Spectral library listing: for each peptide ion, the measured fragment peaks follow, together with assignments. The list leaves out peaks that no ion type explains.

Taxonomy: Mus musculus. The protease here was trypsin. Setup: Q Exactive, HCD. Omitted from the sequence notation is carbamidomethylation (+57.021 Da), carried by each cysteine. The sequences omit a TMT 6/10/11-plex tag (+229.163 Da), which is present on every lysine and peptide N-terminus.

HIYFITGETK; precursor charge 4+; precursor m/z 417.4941
102.055	357 <immonium E>
110.071	107 <immonium H>
120.081	999 <immonium F>
136.075	789 <immonium Y>
159.076	90 <int. TG>
187.071	92 <int. GE>
230.159	63 <y2-H2O++>
230.170	523 <tag ion>
239.165	82 <y2++>
322.191	262 <b3++>
339.234	106 <a1+>
367.228	648 <b1+>
376.275	899 <y1+>
395.725	146 <b4++>
452.317	55 <a2+>
477.323	443 <y2+>
480.312	606 <b2+>
588.354	67 <y3-H2O+>
643.375	513 <b3+>
645.375	114 <y4-H2O+>
746.423	102 <y5-H2O+>
762.448	86 <a4+>
790.443	277 <b4+>
Confidence in the match: 0.99

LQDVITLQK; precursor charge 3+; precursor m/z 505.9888
101.071	100 <immonium Q>
187.144	224 <int. IT-CO>
197.128	63 <int. IT-H2O>
215.139	79 <int. IT>
230.170	462 <tag ion>
244.157	52 <y2-NH3++>
315.259	43 <a1+>
343.254	123 <b1+>
376.275	519 <y1+>
471.313	91 <b2+>
486.323	37 <y2-H2O+>
487.307	149 <y2-NH3+>
504.333	446 <y2+>
558.343	35 <a3+>
586.339	999 <b3+>
617.417	129 <y3+>
657.413	58 <a4+>
685.407	430 <b4+>
718.465	149 <y4+>
798.491	109 <b5+>
881.528	113 <b6-H2O+>
Confidence in the match: 0.99

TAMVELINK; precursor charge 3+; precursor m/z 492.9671
102.055	283 <immonium E>
104.053	72 <immonium M>
229.118	66 <int. VE>
230.170	999 <tag ion>
303.222	71 <a1+>
331.217	169 <b1+>
376.275	641 <y1+>
402.255	298 <b2+>
473.291	150 <y2-NH3+>
490.318	872 <y2+>
505.301	63 <a3+>
533.295	655 <b3+>
603.402	238 <y3+>
604.364	83 <a4+>
632.363	448 <b4+>
733.410	127 <a5+>
761.405	792 <b5+>
874.486	88 <b6+>
Confidence in the match: 0.99

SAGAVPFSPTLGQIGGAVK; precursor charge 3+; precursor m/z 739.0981
101.071	82 <immonium Q>
120.081	187 <immonium F>
171.113	125 <int. AV>
181.097	175 <int. PT-H2O>
186.087	73 <int. GQ>
197.128	59 <int. VP>
199.108	124 <int. PT>
217.133	76 <int. PF-CO>
230.170	646 <tag ion>
245.129	61 <int. PF>
299.171	84 <int. LGQ>
314.150	68 <int. PFS-H2O>
332.160	140 <int. PFS>
376.275	589 <y1+>
445.260	68 <b3+>
475.344	195 <y2+>
488.303	82 <a4+>
497.272	62 <int. PTLGQ>
516.298	519 <b4+>
546.381	64 <y3+>
587.372	138 <a5+>
603.402	148 <y4+>
615.366	999 <b5+>
660.424	636 <y5+>
773.508	162 <y6+>
859.486	152 <b7+>
946.517	195 <b8+>
958.588	82 <y8+>
Confidence in the match: 0.99

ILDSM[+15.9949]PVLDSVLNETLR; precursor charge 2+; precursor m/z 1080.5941
158.092	62 <y1-NH3+>
175.119	339 <y1+>
230.170	999 <tag ion>
315.259	531 <a1+>
343.254	656 <b1+>
389.250	132 <y3+>
425.239	73 <int. PVLD>
428.343	83 <a2+>
456.337	250 <b2+>
571.364	730 <b3+>
630.401	107 <a4+>
658.396	273 <b4+>
741.433	173 <b5-CH4SO+>
805.432	91 <b5+>
931.519	464 <y8+>
937.553	80 <b7-CH4SO+>
1165.664	81 <b9-CH4SO+>
1166.668	89 <b9-CH4SO+ 13C>
1355.751	212 <y12+>
1356.755	290 <y12+ 13C>
1525.819	137 <y14-CH4SO+>
Confidence in the match: 0.99

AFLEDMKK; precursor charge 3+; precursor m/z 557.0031
120.081	302 <immonium F>
230.170	999 <tag ion>
273.212	126 <a1+>
301.207	243 <b1+>
376.275	375 <y1+>
432.790	345 <y3++>
448.276	153 <b2+>
490.304	68 <y4++>
561.359	73 <b3+>
684.900	133 <y7++>
690.401	73 <b4+>
805.428	252 <b5+>
Confidence in the match: 0.99